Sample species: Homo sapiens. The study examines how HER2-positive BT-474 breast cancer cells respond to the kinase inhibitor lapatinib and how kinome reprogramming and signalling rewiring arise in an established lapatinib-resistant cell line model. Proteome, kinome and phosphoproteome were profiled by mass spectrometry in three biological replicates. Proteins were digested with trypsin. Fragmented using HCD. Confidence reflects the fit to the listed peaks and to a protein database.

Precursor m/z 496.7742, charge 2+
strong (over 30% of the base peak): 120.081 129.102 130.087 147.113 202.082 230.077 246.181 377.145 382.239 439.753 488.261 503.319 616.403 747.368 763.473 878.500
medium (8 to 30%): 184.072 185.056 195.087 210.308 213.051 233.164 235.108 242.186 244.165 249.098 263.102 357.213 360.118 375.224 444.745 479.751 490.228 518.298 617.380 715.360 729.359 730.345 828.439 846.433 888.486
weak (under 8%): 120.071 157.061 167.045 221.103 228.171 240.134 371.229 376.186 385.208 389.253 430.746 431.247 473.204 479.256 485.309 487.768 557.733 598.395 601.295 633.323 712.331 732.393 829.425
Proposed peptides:
- NDFLKEVK (prob. 0.99)
Modifications: none | Elemental formula: C45H73N11O14 | Bonds covered: 7 of 7 | Source protein: Epithelial discoidin domain-containing receptor 1 (DDR1, Q08345) | Residues: 667-674
Matched peaks: 120.08 is Imm-F, 129.10 is y1-H2O, 130.09 is y1-NH3, 147.11 is y1, 202.08 is a2, 213.05 is b2-NH3, 228.17 is y2-H2O, 230.08 is b2, 235.11 is int. DF-CO, 242.19 is int. LK, 246.18 is y2, 263.10 is int. DF, 357.21 is y3-H2O, 360.12 is b3-NH3, 371.23 is int. LKE, 375.22 is y3, 376.19 is int. DFL, 377.15 is b3, 382.24 is y6^2, 389.25 is int. FLK, 430.75 is y7-H2O^2, 439.75 is y7^2, 473.20 is b4-NH3, 485.31 is y4-H2O, 487.77 is precursor-H2O^2, 488.26 is precursor-NH3^2, 490.23 is b4, 503.32 is y4, 518.30 is int. FLKE, 598.40 is y5-H2O, 601.30 is b5-NH3, 616.40 is y5, 729.36 is b6-H2O, 730.35 is b6-NH3, 747.37 is b6, 763.47 is y6, 846.43 is b7, 878.50 is y7